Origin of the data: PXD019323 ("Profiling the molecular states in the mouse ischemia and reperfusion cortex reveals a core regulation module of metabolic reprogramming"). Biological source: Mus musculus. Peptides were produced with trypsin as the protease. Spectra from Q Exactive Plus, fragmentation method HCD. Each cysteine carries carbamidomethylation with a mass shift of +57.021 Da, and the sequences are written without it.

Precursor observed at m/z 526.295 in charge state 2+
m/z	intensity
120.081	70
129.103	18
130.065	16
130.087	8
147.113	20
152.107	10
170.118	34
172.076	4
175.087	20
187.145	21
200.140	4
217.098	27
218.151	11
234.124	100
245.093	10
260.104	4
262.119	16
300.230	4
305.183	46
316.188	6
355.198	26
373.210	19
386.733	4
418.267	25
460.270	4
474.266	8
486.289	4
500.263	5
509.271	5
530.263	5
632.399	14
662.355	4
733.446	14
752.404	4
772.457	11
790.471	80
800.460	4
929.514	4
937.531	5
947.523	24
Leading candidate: NFGTK[hydroxyisobutyryl]ISAK
Conf.: 90%
Mods: hydroxyisobutyrylation on K5
Molecular formula: C47H78N12O15
Calculated monoisotopic mass: 1050.5710 Da
Intensity explained: 71%
Backbone bonds with an ion: 8 of 8
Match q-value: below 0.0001
Protein match: ATP-dependent 6-phosphofructokinase, platelet type (Pfkp, Q9WUA3)
Residues: 683-691
Precursor neutral mass: 1050.575 Da
Explained peaks:
ion	m/z
imm F	120.081
y1-H2O	129.103
y1-NH3	130.087
y1	147.113
y2-H2O	200.140
y2	218.151
a2	234.124
b2-NH3	245.093
b2	262.119
y3	305.183
int(TK[hydroxyisobutyryl])	316.188
int(GTK[hydroxyisobutyryl]-H2O)	355.198
int(GTK[hydroxyisobutyryl])	373.210
y7-H2O^2+	386.733
y4	418.267
y8-H2O^2+	460.270
y5	632.399
y6	733.446
y7-H2O	772.457
y7	790.471
y8	937.531